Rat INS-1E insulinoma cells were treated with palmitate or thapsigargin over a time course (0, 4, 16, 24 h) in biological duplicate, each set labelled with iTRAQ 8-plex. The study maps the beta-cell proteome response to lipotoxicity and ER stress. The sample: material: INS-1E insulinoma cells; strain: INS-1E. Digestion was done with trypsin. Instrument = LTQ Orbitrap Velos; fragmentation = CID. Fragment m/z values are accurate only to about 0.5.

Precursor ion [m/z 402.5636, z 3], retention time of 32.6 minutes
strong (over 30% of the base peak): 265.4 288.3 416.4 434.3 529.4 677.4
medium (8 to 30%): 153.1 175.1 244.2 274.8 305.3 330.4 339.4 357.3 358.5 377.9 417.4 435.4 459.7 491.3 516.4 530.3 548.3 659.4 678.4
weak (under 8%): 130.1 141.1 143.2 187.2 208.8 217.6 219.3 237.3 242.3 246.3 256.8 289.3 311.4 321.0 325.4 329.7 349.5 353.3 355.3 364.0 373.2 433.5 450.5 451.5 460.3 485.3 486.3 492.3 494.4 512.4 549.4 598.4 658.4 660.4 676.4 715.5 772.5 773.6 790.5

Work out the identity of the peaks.
175.1,y1 +R
288.3,y2 +L
416.4,y3 +Q
529.4,y4 +L
265.4,y4^2
658.4,y5 +E
715.5,y6 +G
358.5,y6^2
434.3,b1 +(+304.21)-E
491.3,b2 +G
548.3,b3 +G
274.8,b3^2
677.4,b4 +E
339.4,b4^2
790.5,b5 +L
459.7,b6^2 +Q
516.4,b7^2 +L
377.9,y7-H2O^2
659.4,b4-H2O
417.4,y3 iso1
435.4,b1 iso1
492.3,b2 iso1
549.4,b3 iso1
660.4,b4-H2O iso1
678.4,b4 iso1

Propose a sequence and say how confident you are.
- (+304.21)-EGGELQLR - very high, 99%

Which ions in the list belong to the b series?
b1, b2, b3, b4, b5, b6 and b7.

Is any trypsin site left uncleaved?
No missed sites.